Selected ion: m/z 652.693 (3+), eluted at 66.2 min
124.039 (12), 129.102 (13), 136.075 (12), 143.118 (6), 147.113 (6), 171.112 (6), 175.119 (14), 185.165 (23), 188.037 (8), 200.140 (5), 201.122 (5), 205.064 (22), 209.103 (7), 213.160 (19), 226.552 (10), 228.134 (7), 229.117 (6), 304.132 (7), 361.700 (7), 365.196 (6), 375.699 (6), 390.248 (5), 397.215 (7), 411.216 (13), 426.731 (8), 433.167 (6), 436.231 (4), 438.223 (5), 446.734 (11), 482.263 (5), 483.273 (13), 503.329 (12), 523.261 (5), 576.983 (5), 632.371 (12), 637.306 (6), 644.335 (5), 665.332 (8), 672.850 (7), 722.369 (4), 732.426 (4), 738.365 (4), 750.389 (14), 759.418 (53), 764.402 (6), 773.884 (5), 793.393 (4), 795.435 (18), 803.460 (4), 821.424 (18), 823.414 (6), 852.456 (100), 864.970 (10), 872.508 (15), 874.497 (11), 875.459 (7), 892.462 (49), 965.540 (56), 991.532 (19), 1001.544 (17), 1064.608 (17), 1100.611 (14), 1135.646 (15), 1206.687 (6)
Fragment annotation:
175.119 y1 +R
390.248 y3 +SK
503.329 y4 +L
632.371 y5 +E
795.435 y6 +Y
852.456 y7 +G
426.731 y7^2+
965.540 y8 +I
483.273 y8^2+
1064.608 y9 +V
1135.646 y10 +A
1206.687 y11 +A
864.970 y16^2+
576.983 y16^3+
228.134 b2 +VQ
365.196 b3 +H
436.231 b4 +A
523.261 b5 +S
637.306 b6 +N
750.389 b7 +L
375.699 b7^2+
821.424 b8 +A
411.216 b8^2+
892.462 b9 +A
446.734 b9^2+
991.532 b10 +V
438.223 b9-NH3^2+
200.140 a2
143.118 internal AV-CO
171.112 internal AV
185.165 internal VI-CO
201.122 internal LS
209.103 internal HA
213.160 internal VI
136.075 Y immonium
Match: VQHASNLAAVIGYELSKR
Match probability: 99%
Modifications: none
Formula: C86H142N26O26
Theoretical neutral mass: 1955.0589 Da
Bond coverage: 15 of 17
Protein match: Probable butyrate kinase (buk, H9UAE2)
Apparently also in the isolation window: GM[+15.9949]VELPMGVTVR (2+), giving b2 205.064, b3 304.132, y7 759.418, y9 1001.544, y10 1100.611

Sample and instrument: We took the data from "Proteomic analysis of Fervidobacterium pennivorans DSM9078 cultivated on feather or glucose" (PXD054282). Material from Fervidobacterium pennivorans DSM 9078 was analysed. Sample details: strain: DSM 9078; genome: CP003260. The peptides result from digestion with trypsin. Measurements were performed with Orbitrap Exploris 480 as the instrument.